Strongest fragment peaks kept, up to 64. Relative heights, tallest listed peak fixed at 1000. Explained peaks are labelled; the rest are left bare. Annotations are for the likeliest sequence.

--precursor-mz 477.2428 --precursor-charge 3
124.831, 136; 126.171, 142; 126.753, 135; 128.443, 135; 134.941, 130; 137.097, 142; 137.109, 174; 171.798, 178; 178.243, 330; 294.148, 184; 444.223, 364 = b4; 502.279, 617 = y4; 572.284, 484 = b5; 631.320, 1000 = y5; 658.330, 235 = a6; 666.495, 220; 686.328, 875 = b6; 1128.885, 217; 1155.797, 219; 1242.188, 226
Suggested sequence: RTADQNIEVNNR (90%)
PTMs: none
Matched intensity: 58%
Observed mass: 1428.707 Da
Order not fixed by the main ion series: R1-D4, V9-R12

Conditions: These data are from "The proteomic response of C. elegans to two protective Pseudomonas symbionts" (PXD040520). Organism of origin: Caenorhabditis elegans. Recorded for this sample: material: whole body; genotype: wild type; treatment: Pseudomonas lurida MYb11; time: 12 h post L4 (young adult); medium: peptone-free medium plates. Peptides were produced with trypsin as the protease. The peptide ions were fragmented by HCD; the mass spectrometer was Orbitrap Fusion Lumos.